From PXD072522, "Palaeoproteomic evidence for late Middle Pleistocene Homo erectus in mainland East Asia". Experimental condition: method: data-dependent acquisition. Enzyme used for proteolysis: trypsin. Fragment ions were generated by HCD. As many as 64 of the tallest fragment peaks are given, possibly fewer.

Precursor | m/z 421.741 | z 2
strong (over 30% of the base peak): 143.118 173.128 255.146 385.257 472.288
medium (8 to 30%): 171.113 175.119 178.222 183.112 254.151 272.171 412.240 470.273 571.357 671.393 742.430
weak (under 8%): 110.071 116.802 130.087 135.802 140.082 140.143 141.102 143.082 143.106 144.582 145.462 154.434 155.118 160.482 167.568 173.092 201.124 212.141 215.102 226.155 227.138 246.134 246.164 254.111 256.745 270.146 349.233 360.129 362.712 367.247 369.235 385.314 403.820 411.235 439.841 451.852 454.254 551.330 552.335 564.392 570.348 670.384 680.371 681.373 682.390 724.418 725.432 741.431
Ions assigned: 175.119 y1 +R, 272.171 y2 +P, 385.257 y3 +I, 472.288 y4 +S, 255.146 y2-NH3, 367.247 y3-H2O
Candidate: EQLSIPR - low, 40% / ATPTSPIR - very low, 15% / none of these - low, 45%
The fragments do not clearly separate these candidates.